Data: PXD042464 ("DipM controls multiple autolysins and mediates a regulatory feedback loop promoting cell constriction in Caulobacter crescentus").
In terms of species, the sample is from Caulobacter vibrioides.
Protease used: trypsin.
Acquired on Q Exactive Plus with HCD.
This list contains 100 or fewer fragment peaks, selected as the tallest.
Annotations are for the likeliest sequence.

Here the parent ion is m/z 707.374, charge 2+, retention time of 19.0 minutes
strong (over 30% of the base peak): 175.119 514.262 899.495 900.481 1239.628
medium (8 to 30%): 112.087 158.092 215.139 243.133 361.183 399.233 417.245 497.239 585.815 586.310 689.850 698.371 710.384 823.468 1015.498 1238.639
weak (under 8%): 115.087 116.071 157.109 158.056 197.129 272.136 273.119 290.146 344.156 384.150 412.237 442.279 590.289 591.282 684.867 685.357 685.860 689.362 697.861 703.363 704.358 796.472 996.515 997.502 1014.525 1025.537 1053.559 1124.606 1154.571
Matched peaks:
  175.119 y1
  290.146 y2
  361.183 y3
  704.358 y6
  900.481 y8
  1015.498 y9
  586.310 y10++
  243.133 b2
  399.233 b3
  514.262 b4
  710.384 b6
  823.468 b7
  412.237 b7++
  1053.559 b9
  1239.628 b11
  157.109 y1-H2O
  158.092 y1-NH3
  272.136 y2-H2O
  273.119 y2-NH3
  344.156 y3-NH3
  997.502 y9-H2O
  1154.571 y10-NH3
  497.239 b4-NH3
  215.139 a2
  698.371 precursor-H2O++
  197.129 PV internal
  112.087 R-NH3 immonium
Likeliest peptide: LERDPVITQ[+0.9840]ADR, 90% or LERDPVITQADR selected as M+1, 5%
Deamidation and a 13C precursor both add about 1 Da.
Modified residues: deamidation on Q9; Theoretical neutral mass: 1412.7260 Da; Explained intensity: 71%; Observed mass: 1412.733 Da